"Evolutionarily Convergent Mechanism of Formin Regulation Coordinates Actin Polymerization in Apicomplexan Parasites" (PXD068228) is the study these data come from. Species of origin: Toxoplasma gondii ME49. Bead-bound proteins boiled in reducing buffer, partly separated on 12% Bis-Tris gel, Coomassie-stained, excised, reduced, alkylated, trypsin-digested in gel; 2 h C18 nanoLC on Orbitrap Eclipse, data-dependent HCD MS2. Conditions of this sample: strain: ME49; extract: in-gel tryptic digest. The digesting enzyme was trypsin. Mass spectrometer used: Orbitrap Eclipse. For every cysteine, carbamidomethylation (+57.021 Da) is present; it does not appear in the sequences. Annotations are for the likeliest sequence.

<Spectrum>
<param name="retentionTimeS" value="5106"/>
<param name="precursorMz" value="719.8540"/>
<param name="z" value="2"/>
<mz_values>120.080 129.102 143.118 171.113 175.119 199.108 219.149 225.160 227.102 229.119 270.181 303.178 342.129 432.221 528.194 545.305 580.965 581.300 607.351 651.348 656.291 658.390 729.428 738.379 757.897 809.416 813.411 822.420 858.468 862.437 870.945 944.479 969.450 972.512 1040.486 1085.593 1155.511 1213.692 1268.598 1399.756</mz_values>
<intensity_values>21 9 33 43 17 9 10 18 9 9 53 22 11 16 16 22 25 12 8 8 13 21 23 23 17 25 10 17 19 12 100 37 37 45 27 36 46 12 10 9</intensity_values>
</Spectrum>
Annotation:
- y(10)+, 1155.511
- b(2)+, 171.113
- y(8)+, 969.450
- a(2)+, 143.118
- y(9)+, 1040.486
- y(7)+, 809.416
- y(6)+, 738.379
- Imm-F, 120.080
- y(1)+, 175.119
- y(11)+, 1268.598
- y(5)+, 651.348
Call: GLLDACASTFLDR [firm]
PTMs: only the fixed ones; Elemental formula: C61H99N17O21S; Intensity explained: 32%; Cleavages seen: 8 of 12; Source protein: Transmembrane protein (TGME49_219810, S8G8I6); Residues: 349-361; Taxon: Toxoplasma gondii
Looks chimeric with: GLVFPEDADKLNEALIEQR (3+), giving b(3)+ 270.181, y(2)+ 303.178, y(3)+ 432.221, y(4)+ 545.305, y(5)+ 658.390, y(6)+ 729.428, y(7)+ 858.468, y(8)+ 972.512, y(9)+ 1085.593, y(10)+ 1213.692, y(12)+ 1399.756